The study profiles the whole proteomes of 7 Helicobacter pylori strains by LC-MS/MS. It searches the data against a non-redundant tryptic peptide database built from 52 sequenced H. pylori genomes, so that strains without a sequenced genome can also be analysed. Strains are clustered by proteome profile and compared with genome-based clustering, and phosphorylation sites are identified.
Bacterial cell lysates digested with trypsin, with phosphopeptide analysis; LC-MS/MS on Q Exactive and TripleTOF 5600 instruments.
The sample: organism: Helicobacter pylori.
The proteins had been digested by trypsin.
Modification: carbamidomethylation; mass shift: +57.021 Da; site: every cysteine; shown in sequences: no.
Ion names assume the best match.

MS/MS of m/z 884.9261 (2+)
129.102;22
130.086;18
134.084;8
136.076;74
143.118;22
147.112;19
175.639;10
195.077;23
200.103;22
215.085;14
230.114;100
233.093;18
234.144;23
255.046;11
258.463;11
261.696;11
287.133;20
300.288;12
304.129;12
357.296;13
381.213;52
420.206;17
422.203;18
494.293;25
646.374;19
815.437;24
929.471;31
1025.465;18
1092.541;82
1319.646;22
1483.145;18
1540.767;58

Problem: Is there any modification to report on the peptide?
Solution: Nope.

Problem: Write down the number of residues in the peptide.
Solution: A total of 15 residues.

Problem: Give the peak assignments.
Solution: 230.114 b2, 1092.541 y9, 136.076 Y immonium, 381.213 y3, 929.471 y8, 494.293 y4, 815.437 y7, 234.144 y2, 129.102 y1-18, 1319.646 y11, 287.133 b3, 147.112 y1, 130.086 y1-17

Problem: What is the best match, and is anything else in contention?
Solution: TQGYNLYNSSFLFSK
Probability: 90%

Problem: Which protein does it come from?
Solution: Apolipoprotein N-acyltransferase (lnt, O24982, Helicobacter pylori), residues 274 to 288.

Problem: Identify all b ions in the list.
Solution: b2 and b3.